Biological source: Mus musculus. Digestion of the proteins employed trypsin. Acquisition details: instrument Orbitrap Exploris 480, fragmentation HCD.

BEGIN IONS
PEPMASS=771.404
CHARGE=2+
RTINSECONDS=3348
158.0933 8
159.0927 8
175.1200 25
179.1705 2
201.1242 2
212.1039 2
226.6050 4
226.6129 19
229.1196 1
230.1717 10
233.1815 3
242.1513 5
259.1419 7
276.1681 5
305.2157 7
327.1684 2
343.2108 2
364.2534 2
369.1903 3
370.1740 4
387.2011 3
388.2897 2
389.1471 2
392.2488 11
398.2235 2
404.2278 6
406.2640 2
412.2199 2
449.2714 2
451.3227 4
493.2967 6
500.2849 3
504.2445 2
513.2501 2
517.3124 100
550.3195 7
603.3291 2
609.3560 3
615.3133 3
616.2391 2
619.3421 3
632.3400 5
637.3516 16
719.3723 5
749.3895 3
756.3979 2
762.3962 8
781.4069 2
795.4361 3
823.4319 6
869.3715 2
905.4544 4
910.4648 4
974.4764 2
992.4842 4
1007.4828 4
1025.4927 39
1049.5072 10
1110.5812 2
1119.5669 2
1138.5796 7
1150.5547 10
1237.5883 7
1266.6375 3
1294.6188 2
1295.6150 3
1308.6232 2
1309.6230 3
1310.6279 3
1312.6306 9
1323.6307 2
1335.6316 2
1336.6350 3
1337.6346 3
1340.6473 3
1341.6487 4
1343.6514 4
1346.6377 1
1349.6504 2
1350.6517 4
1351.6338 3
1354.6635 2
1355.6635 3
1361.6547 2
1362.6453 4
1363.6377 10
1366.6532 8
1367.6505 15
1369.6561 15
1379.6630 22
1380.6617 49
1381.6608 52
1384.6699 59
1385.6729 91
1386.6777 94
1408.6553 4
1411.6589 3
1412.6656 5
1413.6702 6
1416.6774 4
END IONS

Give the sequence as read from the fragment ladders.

The precursor appears at m/z 771.404 with charge 2+; its neutral mass is 1540.793 Da.

y ions read from the C-terminal end; the starting point is water plus a proton (19.018):
y1 175.1200: +156.1022 = R
y2 276.1681: +101.0481 = T
y3 404.2278: +128.0597 = Q
y4 517.3124: +113.0846 = L/I
y5 632.3400: +115.0276 = D
y6 719.3723: +87.0323 = S
y7 905.4544: +186.0821 = W
y8 992.4842: +87.0298 = S
y9 1049.5072: +57.0230 = G
y10 1150.5547: +101.0475 = T
Step from the last y ion to MH+: 391.25 = S with the terminal +304.21

Stepping through the b ions from the N-terminus, beginning from a proton (1.007):
b1 392.2488: +391.2415 = S with the terminal +304.21
b2 493.2967: +101.0479 = T
b3 550.3195: +57.0228 = G
b4 637.3516: +87.0321 = S
b5 823.4319: +186.0803 = W
b6 910.4648: +87.0329 = S
b7 1025.4927: +115.0279 = D
b8 1138.5796: +113.0869 = L/I
b9 1266.6375: +128.0579 = Q
MH+ minus water minus the last b ion: 257.15 = possibly R + T (order not shown)

It matches (tmtpro)-STGSWSDLQTR, which is 1540.781 Da by calculation. The ladders do not distinguish L from I.

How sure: very high, 99%
What each peak is: {"517.3124": "y4", "1025.4927": "b7", "175.1200": "y1", "637.3516": "b4", "392.2488": "b1", "1049.5072": "y9", "1150.5547": "y10", "762.3962": "precursor-H2O²⁺", "159.0927": "imm(W)", "158.0933": "y1-NH3", "305.2157": "tag ion", "550.3195": "b3", "1138.5796": "b8", "259.1419": "y2-NH3", "823.4319": "b5", "404.2278": "y3", "493.2967": "b2", "719.3723": "y6", "632.3400": "y5", "276.1681": "y2", "992.4842": "y8", "905.4544": "y7", "910.4648": "b6", "1350.6517": "b10-NH3", "1007.4828": "b7-H2O", "500.2849": "y4-NH3", "795.4361": "a5", "387.2011": "y3-NH3", "615.3133": "y5-NH3", "1266.6375": "b9", "609.3560": "a4", "619.3421": "b4-H2O", "364.2534": "a1", "1110.5812": "a8", "974.4764": "y8-H2O", "389.1471": "WSD internal"}